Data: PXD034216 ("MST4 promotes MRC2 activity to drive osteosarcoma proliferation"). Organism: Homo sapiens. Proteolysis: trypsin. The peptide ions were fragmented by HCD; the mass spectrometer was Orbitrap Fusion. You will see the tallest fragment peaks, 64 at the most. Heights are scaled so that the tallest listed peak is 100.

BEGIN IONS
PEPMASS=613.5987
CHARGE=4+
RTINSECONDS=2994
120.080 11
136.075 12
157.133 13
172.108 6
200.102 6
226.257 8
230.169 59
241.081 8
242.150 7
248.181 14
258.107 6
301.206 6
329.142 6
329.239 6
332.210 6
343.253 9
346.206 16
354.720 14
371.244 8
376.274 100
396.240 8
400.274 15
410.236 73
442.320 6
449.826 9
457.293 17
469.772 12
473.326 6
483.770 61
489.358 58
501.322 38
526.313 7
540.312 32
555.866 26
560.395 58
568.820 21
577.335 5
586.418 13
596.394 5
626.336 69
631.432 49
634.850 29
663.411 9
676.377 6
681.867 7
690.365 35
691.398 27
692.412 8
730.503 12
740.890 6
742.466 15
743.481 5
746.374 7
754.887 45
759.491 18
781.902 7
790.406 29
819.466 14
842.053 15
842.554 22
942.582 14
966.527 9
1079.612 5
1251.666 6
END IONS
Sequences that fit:
1. [TMT6plex]-AVGPHQFLGDQEAIQAAIK[TMT6plex] (0.99)
Modifications: a TMT 6/10/11-plex tag on the N-terminus and a TMT 6/10/11-plex tag on K19 | Molecular formula: C105[13C]8H181N27[15N]2O31 | Monoisotopic mass: 2450.3687 Da | Error: -1.2 ppm | Explained intensity: 68% | Bonds covered: 17 of 18 | Precursor neutral mass: 2450.366 Da
Peak assignments: 376.274 (y1); 489.358 (y2); 560.395 (y3); 631.432 (y4); 759.491 (y5); 301.206 (b1); 400.274 (b2); 457.293 (b3); 346.206 (b5²⁺); 819.466 (b6); 410.236 (b6²⁺); 966.527 (b7); 483.770 (b7²⁺); 1079.612 (b8); 540.312 (b8²⁺); 568.820 (b9²⁺); 1251.666 (b10); 626.336 (b10²⁺); 690.365 (b11²⁺); 754.887 (b12²⁺); 790.406 (b13²⁺); 742.466 (y5-NH3); 746.374 (b12-NH3²⁺); 172.108 (int. QA-CO); 200.102 (int. QA); 242.150 (int. IQ); 258.107 (int. QE); 329.142 (int. QEA); 120.080 (immonium F); 230.169 (cleaved tag)